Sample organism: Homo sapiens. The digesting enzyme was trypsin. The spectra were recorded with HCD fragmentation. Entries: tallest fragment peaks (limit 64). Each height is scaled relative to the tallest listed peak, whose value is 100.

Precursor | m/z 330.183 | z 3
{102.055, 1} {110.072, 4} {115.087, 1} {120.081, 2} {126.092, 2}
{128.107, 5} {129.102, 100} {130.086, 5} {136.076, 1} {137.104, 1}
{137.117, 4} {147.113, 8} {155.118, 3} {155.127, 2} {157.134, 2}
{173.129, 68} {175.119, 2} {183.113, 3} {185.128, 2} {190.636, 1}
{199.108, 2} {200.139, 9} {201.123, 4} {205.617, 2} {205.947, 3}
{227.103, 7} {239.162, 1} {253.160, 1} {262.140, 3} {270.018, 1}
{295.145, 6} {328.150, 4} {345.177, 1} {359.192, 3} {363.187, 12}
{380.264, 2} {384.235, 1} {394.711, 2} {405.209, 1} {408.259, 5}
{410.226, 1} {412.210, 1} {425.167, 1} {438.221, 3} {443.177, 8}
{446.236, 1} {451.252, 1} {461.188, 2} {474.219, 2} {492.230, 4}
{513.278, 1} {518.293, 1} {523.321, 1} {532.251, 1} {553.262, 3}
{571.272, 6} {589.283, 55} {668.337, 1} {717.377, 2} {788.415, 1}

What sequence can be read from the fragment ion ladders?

The 3+ precursor at m/z 330.183 corresponds to a neutral mass of 987.527 Da.

Take water plus a proton (19.018) as the start and read the y series from the C-terminus:
y1 147.113: +128.095 = K
y2 262.140: +115.027 = D
y3 363.187: +101.047 = T
y4 492.230: +129.043 = E
y5 589.283: +97.053 = P
y6 717.377: +128.094 = K
y7 788.415: +71.038 = A
Remainder from the last y ion to MH+: 200.12 = maybe L/I + S, or T + V; order not shown

Combined: [200.12]AKPETDK. These steps give only the mass of each gap.

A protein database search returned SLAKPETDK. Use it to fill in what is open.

SL accounts for the 200.12 gap (calc. 200.116).
Calculated mass 987.524 Da; observed 987.527 Da.

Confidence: almost certain
Peak annotations: y1 (147.113), y2 (262.140), y3 (363.187), y4 (492.230), y5 (589.283), y5++ (295.145), y6 (717.377), y6++ (359.192), y7 (788.415), y7++ (394.711), y8++ (451.252), b2 (201.123), y1-H2O (129.102), y1-NH3 (130.086), y3-H2O (345.177), y4-H2O (474.219), y5-H2O (571.272), b2-H2O (183.113), a2 (173.129), int(LA-CO) (157.134), int(LA) (185.128), int(PE-CO) (199.108), int(AK) (200.139), int(PE) (227.103), int(PET) (328.150), int(PETD) (443.177), E immonium (102.055)